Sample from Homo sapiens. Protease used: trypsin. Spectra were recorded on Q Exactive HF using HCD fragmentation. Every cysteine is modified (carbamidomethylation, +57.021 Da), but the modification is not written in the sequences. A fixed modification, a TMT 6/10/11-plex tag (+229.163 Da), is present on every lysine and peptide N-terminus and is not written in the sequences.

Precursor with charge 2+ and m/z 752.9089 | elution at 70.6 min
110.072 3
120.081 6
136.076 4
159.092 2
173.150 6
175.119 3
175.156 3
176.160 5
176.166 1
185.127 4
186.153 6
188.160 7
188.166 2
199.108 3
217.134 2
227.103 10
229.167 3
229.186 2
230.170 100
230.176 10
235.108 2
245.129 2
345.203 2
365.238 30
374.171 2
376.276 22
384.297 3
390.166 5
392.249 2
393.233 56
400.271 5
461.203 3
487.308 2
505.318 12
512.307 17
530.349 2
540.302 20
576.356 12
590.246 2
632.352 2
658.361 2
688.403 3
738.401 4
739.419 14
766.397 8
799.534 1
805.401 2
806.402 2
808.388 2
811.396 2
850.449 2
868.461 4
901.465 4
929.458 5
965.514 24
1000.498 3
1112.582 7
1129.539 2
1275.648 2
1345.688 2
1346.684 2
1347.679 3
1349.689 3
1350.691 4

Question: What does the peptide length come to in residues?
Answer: It contains 8 residues.

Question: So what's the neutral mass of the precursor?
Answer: Taking the proton mass 1.00728 off the m/z and then multiplying by 2 gives 1503.803 Da.

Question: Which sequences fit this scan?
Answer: YFPEYAEK - very strong

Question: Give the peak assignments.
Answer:
120.081	F immonium
136.076	Y immonium
199.108	internal PE-CO
217.134	internal FP-CO
227.103	internal PE
230.170	whole tag
235.108	internal YA
245.129	internal FP
365.238	a1
374.171	internal FPE
376.276	y1
390.166	internal PEY
393.233	b1
461.203	internal PEYA
487.308	y2-H2O
505.318	y2
512.307	a2
540.302	b2
576.356	y3
590.246	internal PEYAE
738.401	a4
739.419	y4
766.397	b4
850.449	y5-H2O
868.461	y5
901.465	a5
929.458	b5
965.514	y6
1000.498	b6
1112.582	y7
1129.539	b7